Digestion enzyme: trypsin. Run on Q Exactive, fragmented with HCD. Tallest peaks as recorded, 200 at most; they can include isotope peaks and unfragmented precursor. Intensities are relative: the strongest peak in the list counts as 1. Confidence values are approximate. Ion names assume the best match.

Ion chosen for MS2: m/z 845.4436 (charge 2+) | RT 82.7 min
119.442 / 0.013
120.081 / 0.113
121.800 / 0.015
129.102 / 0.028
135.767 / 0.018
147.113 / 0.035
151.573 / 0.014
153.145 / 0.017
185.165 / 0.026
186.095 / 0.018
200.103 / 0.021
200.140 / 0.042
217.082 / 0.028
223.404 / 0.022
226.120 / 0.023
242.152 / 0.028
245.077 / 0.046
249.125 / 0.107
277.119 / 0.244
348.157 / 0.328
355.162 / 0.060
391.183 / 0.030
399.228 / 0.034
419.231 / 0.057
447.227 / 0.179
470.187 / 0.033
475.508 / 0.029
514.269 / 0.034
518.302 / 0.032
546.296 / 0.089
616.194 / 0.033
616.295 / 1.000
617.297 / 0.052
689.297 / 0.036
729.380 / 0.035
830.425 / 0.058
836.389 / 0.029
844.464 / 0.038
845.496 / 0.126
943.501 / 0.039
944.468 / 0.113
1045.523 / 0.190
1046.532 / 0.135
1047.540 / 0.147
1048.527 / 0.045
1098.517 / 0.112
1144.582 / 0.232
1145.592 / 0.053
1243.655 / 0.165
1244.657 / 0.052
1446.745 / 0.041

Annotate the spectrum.
mz,ion
147.113,y1
391.183,y3
616.295,y5
729.380,y6
830.425,y7
944.468,y8
1045.523,y9
1144.582,y10
1243.655,y11
277.119,b2
348.157,b3
447.227,b4
546.296,b5
129.102,y1-18
943.501,b9-18
249.125,a2
419.231,a4
518.302,a5
217.082,int ED-28
226.120,int PQ
245.077,int ED
355.162,int PQE
470.187,int PQED
120.081,Imm-F
617.297,y5 isotope
1046.532,y9 isotope
1047.540,y9 2nd isotope
1145.592,y10 isotope
1244.657,y11 isotope

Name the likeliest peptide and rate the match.
FEAVVVTNTIPQEDK [almost certain, 99%]

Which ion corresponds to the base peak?
At m/z 616.295 the ion is y5, which denotes the last 5 residues (PQEDK), charge 1+.